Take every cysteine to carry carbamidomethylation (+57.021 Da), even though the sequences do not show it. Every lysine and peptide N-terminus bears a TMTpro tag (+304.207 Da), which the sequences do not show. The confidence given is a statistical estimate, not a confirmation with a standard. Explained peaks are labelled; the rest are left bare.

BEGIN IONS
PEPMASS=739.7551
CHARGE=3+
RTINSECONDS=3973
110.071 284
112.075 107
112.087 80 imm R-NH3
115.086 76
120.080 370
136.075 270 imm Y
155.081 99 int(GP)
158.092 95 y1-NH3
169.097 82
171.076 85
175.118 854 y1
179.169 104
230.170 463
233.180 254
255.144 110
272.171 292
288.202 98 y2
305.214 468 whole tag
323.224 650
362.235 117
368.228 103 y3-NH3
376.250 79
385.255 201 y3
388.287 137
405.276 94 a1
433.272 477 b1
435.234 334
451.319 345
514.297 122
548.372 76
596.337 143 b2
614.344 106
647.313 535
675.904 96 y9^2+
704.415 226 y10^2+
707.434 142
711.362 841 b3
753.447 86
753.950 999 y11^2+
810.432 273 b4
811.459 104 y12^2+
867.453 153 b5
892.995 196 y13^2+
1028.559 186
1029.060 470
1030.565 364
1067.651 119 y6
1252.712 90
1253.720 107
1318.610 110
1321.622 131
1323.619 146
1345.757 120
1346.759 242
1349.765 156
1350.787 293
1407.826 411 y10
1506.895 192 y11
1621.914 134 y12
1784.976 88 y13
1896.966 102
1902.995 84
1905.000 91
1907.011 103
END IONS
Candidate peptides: {"QYN[+0.9840]VGPSVSKYPLR": 0.99}
PTMs: deamidation on N3
Elemental formula: C89[13C]14H163N21[15N]4O28
Monoisotopic mass: 2216.2450 Da
Mass error: -0.7 ppm
Bond coverage: 9 of 13
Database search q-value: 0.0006
Taxon: Homo sapiens

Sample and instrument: The specimen is from Homo sapiens. The digest was prepared with trypsin. MS instrument: Orbitrap Exploris 480 | fragmentation: HCD.